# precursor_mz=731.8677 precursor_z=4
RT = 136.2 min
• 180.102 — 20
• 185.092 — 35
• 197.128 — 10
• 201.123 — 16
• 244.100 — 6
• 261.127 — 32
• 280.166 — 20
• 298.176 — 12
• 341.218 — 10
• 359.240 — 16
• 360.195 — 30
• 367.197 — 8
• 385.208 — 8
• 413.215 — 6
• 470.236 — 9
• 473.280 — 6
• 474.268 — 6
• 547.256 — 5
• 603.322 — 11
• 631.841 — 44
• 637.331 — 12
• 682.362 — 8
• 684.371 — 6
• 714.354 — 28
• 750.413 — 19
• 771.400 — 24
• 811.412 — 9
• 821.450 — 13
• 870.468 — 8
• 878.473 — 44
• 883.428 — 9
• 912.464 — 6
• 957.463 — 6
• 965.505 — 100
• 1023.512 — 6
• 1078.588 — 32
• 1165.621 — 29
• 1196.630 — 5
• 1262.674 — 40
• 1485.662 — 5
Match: LM[Oxidation]VLPAGTNVFPGHDYGTAPVSTIGHEK
Conf.: 0.90
Lower-ranked matches: none in contention
Mods: oxidation on M2
Chemical formula: C131H202N34O40S
Theoretical neutral mass: 2923.4538 Da
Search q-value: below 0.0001
Protein match: Hydroxyacylglutathione hydrolase, putative (CT2045, Q8KAV6)
Position in protein: 157-184
Protein's organism: Chlorobaculum tepidum
Order not fixed by the main ion series: L1-M2, P5-F11, P12-Y16, G17-P20, T23-I24, H26-K28
Matched peaks: 413.215 y3, 470.236 y4, 684.371 y6, 771.400 y7, 870.468 y8, 1196.630 y12, 883.428 y17^2, 261.127 b2, 360.195 b3, 473.280 b4, 197.128 b2-64
Probably co-isolated: VTPSISGALYDAIR [z=2] - 201.123 b2, 298.176 b3, 359.240 y3, 385.208 b4, 474.268 y4, 637.331 y5, 750.413 y6, 821.450 y7, 878.473 y8, 965.505 y9, 1078.588 y10, 1165.621 y11, 1262.674 y12

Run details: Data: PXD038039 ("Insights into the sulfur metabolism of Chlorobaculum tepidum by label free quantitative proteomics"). The sample was obtained from Chlorobaculum tepidum TLS. Sample details: material: whole cell lysate; time: 40 hours post incubation. Digestion enzyme: trypsin. Spectra were acquired by HCD fragmentation.